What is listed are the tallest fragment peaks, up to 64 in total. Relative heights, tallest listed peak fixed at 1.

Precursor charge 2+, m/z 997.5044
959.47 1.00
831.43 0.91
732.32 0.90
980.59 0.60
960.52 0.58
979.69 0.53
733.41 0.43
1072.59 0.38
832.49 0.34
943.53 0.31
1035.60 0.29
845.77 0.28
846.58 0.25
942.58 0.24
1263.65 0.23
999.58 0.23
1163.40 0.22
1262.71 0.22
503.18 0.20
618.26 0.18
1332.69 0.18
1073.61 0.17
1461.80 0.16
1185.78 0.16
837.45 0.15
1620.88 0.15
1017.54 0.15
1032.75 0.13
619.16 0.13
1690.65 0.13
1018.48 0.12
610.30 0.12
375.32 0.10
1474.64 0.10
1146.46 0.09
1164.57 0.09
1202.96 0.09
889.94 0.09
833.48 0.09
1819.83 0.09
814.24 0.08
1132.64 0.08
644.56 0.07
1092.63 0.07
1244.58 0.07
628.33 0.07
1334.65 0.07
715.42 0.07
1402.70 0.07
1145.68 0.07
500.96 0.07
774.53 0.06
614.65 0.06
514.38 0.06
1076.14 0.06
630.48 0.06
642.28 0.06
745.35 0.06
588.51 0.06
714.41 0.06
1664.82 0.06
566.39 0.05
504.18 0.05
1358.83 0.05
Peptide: IW[+3.9949]TQEM[+15.9949]LLQVNDQSLR
Probability correct: 0.90
Also possible: none
Mods: oxidation to kynurenine on W2 and oxidation on M6
Molecular formula: C85H140N24O29S
Theoretical neutral mass: 1992.9939 Da
Precursor mass error: +0.2 ppm
Backbone bonds with an ion: 12 of 15
Organism: Homo sapiens
Observed mass: 1992.994 Da
Annotated peaks:
959.47 1.00 <y8>
831.43 0.91 <y7>
732.32 0.90 <y6>
980.59 0.60 <?>
960.52 0.58 <y8 13C>
979.69 0.53 <?>
733.41 0.43 <y6 13C>
1072.59 0.38 <y9>
832.49 0.34 <y7 13C>
943.53 0.31 <?>
1035.60 0.29 <b8>
845.77 0.28 <?>
846.58 0.25 <?>
942.58 0.24 <y8-NH3>
1263.65 0.23 <?>
999.58 0.23 <?>
1163.40 0.22 <b9>
1262.71 0.22 <b10>
503.18 0.20 <y4>
618.26 0.18 <y5>
1332.69 0.18 <y11>
1073.61 0.17 <y9 13C>
1461.80 0.16 <y12>
1185.78 0.16 <y10>
837.45 0.15 <?>
1620.88 0.15 <?>
1017.54 0.15 <b8-H2O>
1032.75 0.13 <?>
619.16 0.13 <?>
1690.65 0.13 <y14>
1018.48 0.12 <?>
610.30 0.12 <?>
375.32 0.10 <y3>
1474.64 0.10 <b12-NH3>
1146.46 0.09 <b9-NH3>
1164.57 0.09 <b9 13C>
1202.96 0.09 <?>
889.94 0.09 <?>
833.48 0.09 <?>
1819.83 0.09 <b15>
814.24 0.08 <?>
1132.64 0.08 <?>
644.56 0.07 <?>
1092.63 0.07 <?>
1244.58 0.07 <b10-H2O>
628.33 0.07 <?>
1334.65 0.07 <?>
715.42 0.07 <y6-NH3>
1402.70 0.07 <?>
1145.68 0.07 <b9-H2O>
500.96 0.07 <?>
774.53 0.06 <?>
614.65 0.06 <?>
514.38 0.06 <?>
1076.14 0.06 <?>
630.48 0.06 <?>
642.28 0.06 <?>
745.35 0.06 <?>
588.51 0.06 <?>
714.41 0.06 <y6-H2O>
1664.82 0.06 <?>
566.39 0.05 <?>
504.18 0.05 <y4 13C>
1358.83 0.05 <b11-H2O>

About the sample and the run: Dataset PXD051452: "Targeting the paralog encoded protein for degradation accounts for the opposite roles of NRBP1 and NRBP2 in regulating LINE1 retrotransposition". The material is from Homo sapiens. Sample conditions: strain: MCF-7; material: cells; extract: immunoprecipitate, in-gel trypsin digest. Peptides were produced with trypsin as the protease. The fragment scans are low resolution (about ±0.5 m/z).